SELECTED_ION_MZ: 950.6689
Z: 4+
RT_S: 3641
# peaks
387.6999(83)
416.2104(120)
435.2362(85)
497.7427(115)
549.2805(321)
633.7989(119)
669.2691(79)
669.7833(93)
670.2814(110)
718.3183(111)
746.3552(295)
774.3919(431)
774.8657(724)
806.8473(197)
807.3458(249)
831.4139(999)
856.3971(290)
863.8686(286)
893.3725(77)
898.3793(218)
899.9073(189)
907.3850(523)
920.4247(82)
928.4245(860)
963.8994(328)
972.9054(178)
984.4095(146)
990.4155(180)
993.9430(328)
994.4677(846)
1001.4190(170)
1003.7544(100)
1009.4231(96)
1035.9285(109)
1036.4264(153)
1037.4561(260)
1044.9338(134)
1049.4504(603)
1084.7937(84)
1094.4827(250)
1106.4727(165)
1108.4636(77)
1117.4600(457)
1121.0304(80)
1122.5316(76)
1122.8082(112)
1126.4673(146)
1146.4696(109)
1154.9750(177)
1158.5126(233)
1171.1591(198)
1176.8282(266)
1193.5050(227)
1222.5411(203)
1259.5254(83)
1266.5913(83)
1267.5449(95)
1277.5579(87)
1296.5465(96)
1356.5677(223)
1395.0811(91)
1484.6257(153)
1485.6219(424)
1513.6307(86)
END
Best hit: [-17.0265]-QPSGGQMHSGVGSYQQNSMGSYGPQGSQYGPQGGYPR
Posterior probability: 0.99
Precursor mass error: +7.6 ppm; Matched intensity: 78%; Species: Mus musculus
Labelled peaks:
831.41 → y8
928.42 → y18++
774.87 → y15++
1049.45 → b11
907.39 → b18++
1117.46 → b22-H2O++
774.39 → y7
993.94 → y19++
963.90 → b19-H2O++
549.28 → y5
746.36 → y14++
856.40 → y16++
863.87 → b17++
1037.46 → y20++
1094.48 → y21++
807.35 → b16++ isotope
1158.51 → y22++
1193.51 → b13
1356.57 → b14
898.38 → b18-H2O++
1222.54 → y23++
806.85 → b16++
899.91 → y17++
972.91 → b19++
1154.98 → b23++
1001.42 → b20++
1106.47 → b12
1484.63 → b15
1036.43 → b21-NH3++
1126.47 → b22++
1044.93 → b21++
416.21 → y8++
633.80 → y12++
497.74 → y9++
670.28 → b14-NH3++
1146.47 → b23-NH3++
1035.93 → b21-H2O++
669.78 → b14-H2O++
1395.08 → b28-NH3++
1513.63 → b30++
435.24 → y3
387.70 → y7++
1266.59 → y12
669.27 → b7
1122.53 → y10

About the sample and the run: Taxonomy: Mus musculus. Conditions of this sample: strain: mouse embryonic stem cells; material: nuclear extract; treatment: DSSO cross-linking; extract: anti-ARID1A immunoprecipitation, high-pH reversed-phase fractionated. Cleavage enzyme: trypsin. Fragmentation: CID; instrument: Orbitrap Fusion Lumos.